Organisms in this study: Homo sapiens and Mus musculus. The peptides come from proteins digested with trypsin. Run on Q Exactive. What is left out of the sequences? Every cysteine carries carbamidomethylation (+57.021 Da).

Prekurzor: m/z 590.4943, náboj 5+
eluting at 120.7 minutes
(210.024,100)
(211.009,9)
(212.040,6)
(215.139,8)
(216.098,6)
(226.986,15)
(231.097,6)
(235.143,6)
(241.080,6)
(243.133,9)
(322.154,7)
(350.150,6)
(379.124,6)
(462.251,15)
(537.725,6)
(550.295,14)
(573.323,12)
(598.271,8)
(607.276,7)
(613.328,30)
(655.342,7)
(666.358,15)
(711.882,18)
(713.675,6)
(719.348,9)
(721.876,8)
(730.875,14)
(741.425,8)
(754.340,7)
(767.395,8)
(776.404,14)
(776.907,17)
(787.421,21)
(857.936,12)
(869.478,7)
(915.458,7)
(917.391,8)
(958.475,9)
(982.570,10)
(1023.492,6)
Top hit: SSQSIVHSNGNTYLEWYLQKPGQSPK
Confidence: very likely
Chemical formula: C131H198N36O42 | Calculated mass: 2947.4464 Da | Mass error: -3.8 ppm | Bonds covered: 8 of 25 | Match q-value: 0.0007 | Neutral mass: 2947.435 Da | Order taken from the database: S1-Y13, P21-K26
Labelled peaks: 613.328 -> y6 | 787.421 -> y13(2+) | 666.358 -> y11(2+) | 730.875 -> y12(2+) | 573.323 -> y10(2+) | 982.570 -> y9 | 598.271 -> b12-NH3(2+) | 741.425 -> y7 | 721.876 -> y12-H2O(2+) | 869.478 -> y8